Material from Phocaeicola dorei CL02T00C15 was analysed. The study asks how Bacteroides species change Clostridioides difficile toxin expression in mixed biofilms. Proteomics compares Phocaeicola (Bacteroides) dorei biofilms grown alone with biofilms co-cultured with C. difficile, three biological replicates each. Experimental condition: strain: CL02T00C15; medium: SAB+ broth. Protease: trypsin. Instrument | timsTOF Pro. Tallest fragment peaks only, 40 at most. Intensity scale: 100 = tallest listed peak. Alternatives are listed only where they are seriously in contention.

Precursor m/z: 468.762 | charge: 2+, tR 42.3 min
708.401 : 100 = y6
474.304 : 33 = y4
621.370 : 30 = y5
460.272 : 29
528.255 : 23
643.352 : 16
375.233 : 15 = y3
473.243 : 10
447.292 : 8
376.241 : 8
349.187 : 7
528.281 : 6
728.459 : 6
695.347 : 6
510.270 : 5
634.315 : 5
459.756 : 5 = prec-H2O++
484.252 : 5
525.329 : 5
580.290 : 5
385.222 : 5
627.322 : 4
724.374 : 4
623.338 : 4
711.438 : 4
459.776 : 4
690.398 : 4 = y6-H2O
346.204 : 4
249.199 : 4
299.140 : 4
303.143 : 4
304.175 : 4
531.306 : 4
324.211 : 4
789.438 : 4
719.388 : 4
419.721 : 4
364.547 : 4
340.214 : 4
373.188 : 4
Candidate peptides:
1. DLSFVTVR | 98%
Theoretical neutral mass: 935.5076 Da
Explained intensity: 46%
Bonds covered: 4 of 7
Order not shown by the fragments: D1-L2, T6-R8